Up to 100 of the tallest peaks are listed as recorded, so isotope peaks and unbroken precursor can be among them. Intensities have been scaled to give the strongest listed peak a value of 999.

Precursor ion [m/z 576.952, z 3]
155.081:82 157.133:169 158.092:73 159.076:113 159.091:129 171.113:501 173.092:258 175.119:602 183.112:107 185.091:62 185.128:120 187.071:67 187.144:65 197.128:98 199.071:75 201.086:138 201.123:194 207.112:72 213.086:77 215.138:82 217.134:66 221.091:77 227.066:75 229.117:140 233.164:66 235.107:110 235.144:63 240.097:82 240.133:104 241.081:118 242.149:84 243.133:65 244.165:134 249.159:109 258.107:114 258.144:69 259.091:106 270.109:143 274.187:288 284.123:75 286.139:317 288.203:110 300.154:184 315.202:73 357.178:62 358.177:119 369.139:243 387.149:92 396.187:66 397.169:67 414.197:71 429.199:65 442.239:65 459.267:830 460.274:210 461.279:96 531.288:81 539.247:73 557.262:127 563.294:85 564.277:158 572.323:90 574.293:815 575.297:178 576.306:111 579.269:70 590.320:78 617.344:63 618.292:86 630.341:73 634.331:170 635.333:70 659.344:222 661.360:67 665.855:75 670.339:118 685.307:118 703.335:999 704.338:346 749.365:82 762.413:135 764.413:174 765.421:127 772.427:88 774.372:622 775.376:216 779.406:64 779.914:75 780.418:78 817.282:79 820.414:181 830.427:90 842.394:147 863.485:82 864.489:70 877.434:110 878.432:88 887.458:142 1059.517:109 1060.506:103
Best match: GLEEQLGDLAEDGNIR
Match confidence: 99%
Modifications: none | Intensity explained: 60% | Protein match: 7-alpha-hydroxysteroid dehydrogenase, putative (SPO3654, Q5LMA9) | Position in protein: 43-58 | Protein's organism: Ruegeria pomeroyi | Stretches of unproven order: G1-L2, Q5-L6, G7-D8, G13-N14
Assigned peaks:
m/z 157.133: int LA-CO
m/z 158.092: y1-NH3
m/z 171.113: b2
m/z 173.092: int AE-CO
m/z 175.119: y1
m/z 185.128: int LA
m/z 201.086: int AE
m/z 201.123: int DL-CO
m/z 215.138: int LE-CO
m/z 229.117: int DL
m/z 240.097: int EQ-H2O
m/z 241.081: int EE-H2O
m/z 242.149: int QL
m/z 243.133: int LE
m/z 258.107: int EQ
m/z 259.091: int EE
m/z 286.139: int LGD
m/z 288.203: y2
m/z 300.154: b3
m/z 357.178: int GDLA
m/z 369.139: int EEQ-H2O
m/z 387.149: int EEQ
m/z 414.197: int QLGD
m/z 429.199: b4
m/z 442.239: y4-NH3
m/z 459.267: y4
m/z 460.274: y4 M+1
m/z 461.279: y4 M+2
m/z 539.247: b5-H2O
m/z 574.293: y5
m/z 575.297: y5 M+1
m/z 576.306: y5 M+2
m/z 670.339: b6
m/z 703.335: y6
m/z 704.338: y6 M+1
m/z 774.372: y7
m/z 775.376: y7 M+1
m/z 842.394: b8
m/z 887.458: y8

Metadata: The study's record names Alteromonas macleodii and Ruegeria pomeroyi DSS-3. Experimental condition: strain: DSS-3; material: cells; medium: acetate. Proteins were digested with trypsin. Recorded on Orbitrap Fusion.